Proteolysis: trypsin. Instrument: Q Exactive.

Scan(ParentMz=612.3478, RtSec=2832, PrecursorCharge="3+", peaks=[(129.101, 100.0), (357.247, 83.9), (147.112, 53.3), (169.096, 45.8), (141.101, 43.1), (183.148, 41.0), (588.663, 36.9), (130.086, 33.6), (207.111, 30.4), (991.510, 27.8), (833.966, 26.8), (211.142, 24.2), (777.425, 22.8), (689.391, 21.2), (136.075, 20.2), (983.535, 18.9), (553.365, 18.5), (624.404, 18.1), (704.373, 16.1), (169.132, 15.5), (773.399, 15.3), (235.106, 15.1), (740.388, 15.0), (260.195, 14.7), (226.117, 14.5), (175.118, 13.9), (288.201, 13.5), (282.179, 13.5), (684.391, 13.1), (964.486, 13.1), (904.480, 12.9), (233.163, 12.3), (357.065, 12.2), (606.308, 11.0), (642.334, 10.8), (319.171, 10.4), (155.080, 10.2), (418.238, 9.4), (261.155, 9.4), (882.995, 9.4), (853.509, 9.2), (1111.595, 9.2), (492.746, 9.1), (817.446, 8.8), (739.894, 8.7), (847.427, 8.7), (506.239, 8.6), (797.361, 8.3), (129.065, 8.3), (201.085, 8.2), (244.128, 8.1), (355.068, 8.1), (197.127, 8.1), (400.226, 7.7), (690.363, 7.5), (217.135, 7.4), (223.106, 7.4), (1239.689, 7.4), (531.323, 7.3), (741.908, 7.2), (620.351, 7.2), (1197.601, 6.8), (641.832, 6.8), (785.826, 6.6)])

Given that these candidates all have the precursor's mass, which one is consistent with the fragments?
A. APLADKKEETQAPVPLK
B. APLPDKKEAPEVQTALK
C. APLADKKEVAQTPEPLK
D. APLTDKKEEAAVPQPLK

Option: A; peptide: APLADKKEETQAPVPLK.

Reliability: confident
Peak labels: y1 at 147.112 | y2 at 260.195 | y3 at 357.247 | y5 at 553.365 | y6 at 624.404 | y8 at 853.509 | y10 at 1111.595 | y11 at 1239.689 | y11 2+ at 620.351 | y12 2+ at 684.391 | y13 2+ at 741.908 | y14 2+ at 777.425 | y15 2+ at 833.966 | y16 3+ at 588.663 | b2 at 169.096 | b3 at 282.179 | b11 2+ at 606.308 | b12 2+ at 641.832 | b13 2+ at 690.363 | b14 2+ at 739.894 | y1-H2O at 129.101 | y1-NH3 at 130.086 | b8-H2O 2+ at 418.238 | a2 at 141.101 | int PV-CO at 169.132 | int PL-CO at 183.148 | int PV at 197.127 | int PL at 211.142 | int DK at 244.128